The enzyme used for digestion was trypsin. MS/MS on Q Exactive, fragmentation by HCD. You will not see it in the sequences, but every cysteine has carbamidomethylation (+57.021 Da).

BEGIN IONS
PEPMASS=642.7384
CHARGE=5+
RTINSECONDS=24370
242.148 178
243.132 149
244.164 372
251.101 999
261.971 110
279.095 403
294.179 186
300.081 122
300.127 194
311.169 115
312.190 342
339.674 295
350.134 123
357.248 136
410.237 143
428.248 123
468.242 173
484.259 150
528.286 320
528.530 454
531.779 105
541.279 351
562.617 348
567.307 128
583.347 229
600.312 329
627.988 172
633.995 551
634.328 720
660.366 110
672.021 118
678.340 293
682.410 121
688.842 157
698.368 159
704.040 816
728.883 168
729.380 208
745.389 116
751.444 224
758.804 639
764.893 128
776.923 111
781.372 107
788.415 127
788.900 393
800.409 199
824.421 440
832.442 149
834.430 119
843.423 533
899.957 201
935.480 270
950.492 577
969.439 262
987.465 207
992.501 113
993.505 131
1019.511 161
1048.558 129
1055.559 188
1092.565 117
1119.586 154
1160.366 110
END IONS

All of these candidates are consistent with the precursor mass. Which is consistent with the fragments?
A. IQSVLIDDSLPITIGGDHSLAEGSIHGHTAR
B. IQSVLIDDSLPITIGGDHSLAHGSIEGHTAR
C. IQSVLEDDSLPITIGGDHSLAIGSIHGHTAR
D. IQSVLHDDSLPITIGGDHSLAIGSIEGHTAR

C (IQSVLEDDSLPITIGGDHSLAIGSIHGHTAR). Tally of matched b and y ions: 8 for A, 4 for B, 21 for C and 5 for D.

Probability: 99%
Peak assignments: b2 = 242.148, int LE = 243.132, int PIT-H2O = 294.179, b3-H2O = 311.169, int PIT = 312.190, y6^2 = 339.674, b4-H2O = 410.237, b4 = 428.248, y9^2 = 468.242, y4 = 484.259, y5 = 541.279, y17^3 = 562.617, y18^3 = 600.312, y19^3 = 633.995, y19^3 13C = 634.328, y13^2 = 660.366, y6 = 678.340, y21^3 = 704.040, y14^2 = 728.883, y14^2 13C = 729.380, y17-H2O^2 = 834.430, y17^2 = 843.423, y18^2 = 899.957, y9 = 935.480, y19^2 = 950.492, b9-H2O = 969.439, b9 = 987.465, y10 = 1048.558, y21^2 = 1055.559, y11 = 1119.586